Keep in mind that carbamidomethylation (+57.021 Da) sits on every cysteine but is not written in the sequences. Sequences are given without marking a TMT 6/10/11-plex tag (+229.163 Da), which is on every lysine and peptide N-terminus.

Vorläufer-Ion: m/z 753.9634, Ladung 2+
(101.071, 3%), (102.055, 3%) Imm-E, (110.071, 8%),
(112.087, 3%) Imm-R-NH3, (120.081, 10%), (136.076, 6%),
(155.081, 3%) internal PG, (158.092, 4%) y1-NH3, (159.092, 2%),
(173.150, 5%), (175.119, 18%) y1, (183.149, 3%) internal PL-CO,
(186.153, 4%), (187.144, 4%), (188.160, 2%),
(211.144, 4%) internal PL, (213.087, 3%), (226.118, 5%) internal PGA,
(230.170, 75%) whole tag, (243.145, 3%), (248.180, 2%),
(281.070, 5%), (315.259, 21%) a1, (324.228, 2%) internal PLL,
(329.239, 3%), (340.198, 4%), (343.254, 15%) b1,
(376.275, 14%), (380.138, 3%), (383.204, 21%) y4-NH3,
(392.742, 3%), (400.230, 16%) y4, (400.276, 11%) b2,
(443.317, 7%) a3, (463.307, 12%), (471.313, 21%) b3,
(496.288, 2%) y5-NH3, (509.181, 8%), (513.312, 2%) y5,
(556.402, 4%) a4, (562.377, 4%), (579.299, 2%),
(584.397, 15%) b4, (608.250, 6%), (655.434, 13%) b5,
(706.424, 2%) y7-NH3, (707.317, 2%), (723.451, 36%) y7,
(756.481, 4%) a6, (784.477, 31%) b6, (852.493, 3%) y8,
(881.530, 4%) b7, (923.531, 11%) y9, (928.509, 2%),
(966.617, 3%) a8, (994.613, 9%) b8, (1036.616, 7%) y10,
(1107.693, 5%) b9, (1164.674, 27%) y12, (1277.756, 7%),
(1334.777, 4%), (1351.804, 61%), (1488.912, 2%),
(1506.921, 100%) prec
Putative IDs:
1. IGAIAEPLLPGAR (prob. 0.99)
Modifications: only the fixed ones
Elemental formula: C66[13C]4H120N17[15N]O18
Precursor mass error: -0.7 ppm
Intensity explained: 72%
Bond coverage: 10 of 12
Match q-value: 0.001
Species: Homo sapiens

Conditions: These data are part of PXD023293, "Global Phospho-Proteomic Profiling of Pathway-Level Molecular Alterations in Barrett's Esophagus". The origin of the sample is Homo sapiens. The sample: material: esophageal biopsy; multiplexed: Barrett's esophagus, paired adjacent normal and non-Barrett's control biopsies. Enzymatic digestion was performed using trypsin. Spectra from Q Exactive HF-X. Processing: isotope clusters collapsed and converted to charge 1; other peaks left as measured.